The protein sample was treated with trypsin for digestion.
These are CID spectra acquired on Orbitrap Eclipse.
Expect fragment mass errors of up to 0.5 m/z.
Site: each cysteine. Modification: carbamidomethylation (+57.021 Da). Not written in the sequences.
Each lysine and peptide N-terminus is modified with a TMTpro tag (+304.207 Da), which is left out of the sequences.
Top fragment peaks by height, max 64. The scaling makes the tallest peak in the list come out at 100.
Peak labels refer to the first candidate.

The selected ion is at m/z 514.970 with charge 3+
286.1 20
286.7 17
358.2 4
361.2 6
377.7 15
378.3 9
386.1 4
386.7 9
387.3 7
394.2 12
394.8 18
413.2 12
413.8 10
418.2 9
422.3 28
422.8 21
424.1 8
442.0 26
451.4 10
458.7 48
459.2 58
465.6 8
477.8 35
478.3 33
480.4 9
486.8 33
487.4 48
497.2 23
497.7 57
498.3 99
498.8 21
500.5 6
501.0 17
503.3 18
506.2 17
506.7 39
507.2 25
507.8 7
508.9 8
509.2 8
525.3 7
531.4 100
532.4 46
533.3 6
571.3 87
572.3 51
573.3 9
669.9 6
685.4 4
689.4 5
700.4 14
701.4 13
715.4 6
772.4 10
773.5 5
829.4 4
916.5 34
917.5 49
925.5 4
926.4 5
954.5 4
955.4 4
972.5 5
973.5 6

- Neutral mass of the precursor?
  It comes to 1541.888 Da, via (m/z − 1.00728) × 3.

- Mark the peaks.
  361.2 y_2 | 386.1 y_6^2+ | 413.2 b_6-H2O^2+ | 418.2 b_1 | 422.3 b_6^2+ | 458.7 y_8^2+ | 477.8 b_7-H2O^2+ | 486.8 b_7^2+ | 503.3 a_2 | 506.7 y_9^2+ | 509.2 prec-H2O^3+ | 531.4 b_2 | 532.4 b_2 isotope | 571.3 y_4 | 700.4 y_5 | 715.4 b_4 | 772.4 b_5 | 773.5 b_5 isotope | 954.5 b_7-H2O | 972.5 b_7

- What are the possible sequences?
  LLPSGAEPLWR
Estimated probability: 0.99

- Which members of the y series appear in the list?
  y2, y4, y5, y6, y8 and y9.

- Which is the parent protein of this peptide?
  Trk system potassium uptake protein TrkA (KY5_6008c, A0A291QHN4), residues 136 to 146; number of other genes with the same peptide: 1.

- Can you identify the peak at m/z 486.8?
  m/z 486.8 corresponds to b_7^2+, i.e. the first 7 residues (LLPSGAE), charge 2+.